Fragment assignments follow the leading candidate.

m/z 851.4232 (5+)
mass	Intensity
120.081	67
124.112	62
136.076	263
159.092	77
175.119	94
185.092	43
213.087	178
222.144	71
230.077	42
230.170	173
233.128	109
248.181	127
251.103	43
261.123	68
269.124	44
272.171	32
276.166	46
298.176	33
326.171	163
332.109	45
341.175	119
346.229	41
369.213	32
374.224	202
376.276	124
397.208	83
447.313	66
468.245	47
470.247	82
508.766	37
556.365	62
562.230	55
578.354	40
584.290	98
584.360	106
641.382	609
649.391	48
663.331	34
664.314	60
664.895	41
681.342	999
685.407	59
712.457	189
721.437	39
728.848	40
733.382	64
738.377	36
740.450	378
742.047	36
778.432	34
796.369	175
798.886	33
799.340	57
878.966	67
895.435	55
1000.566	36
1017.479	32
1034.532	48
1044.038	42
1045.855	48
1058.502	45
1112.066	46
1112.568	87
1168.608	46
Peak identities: y(1) +R 175.119, y(2) +T 276.166, y(4) +GH 470.247, y(5) +N 584.290, y(6) +P 681.342, y(6)^2 341.175, y(7) +D 796.369, y(8) +V 895.435, y(9) +Y 1058.502, y(6)-18 663.331, y(6)-17 664.314, internal-PNG 269.124, internal-LPD 326.171, internal-SED 332.109, internal-PDLA 397.208, internal-PDLAA 468.245, internal-TK(+229.16)P 556.365, internal-PYWD 562.230, immonium Y 136.076, immonium W 159.092, whole tag 230.170
Leading candidate: (+229.16)-PIGVPYWDWTK(+229.16)PM(+15.99)THLPDLAASEDYVDPNGHTR - 0.45; or (+229.16)-PIGVP(+15.99)YWDWTK(+229.16)PMTHLPDLAASEDYVDPNGHTR - 0.10; or (+229.16)-P(+15.99)IGVPYWDWTK(+229.16)PMTHLPDLAASEDYVDPNGHTR - 0.10; or (+229.16)-PIGVPYWDWTK(+229.16)PMTHLP(+15.99)DLAASEDYVDPNGHTR - 0.10
Observed mass: 4252.080 Da

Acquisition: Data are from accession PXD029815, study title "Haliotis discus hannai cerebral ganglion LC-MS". The sample was taken from Haliotis discus hannai. Sample details: run type: fraction series; material: cerebral ganglion; time of day: 00:00 (group D) and 12:00 (group L) mixed in TMT set. The proteins had been digested by trypsin. Measured on LTQ FT (HCD).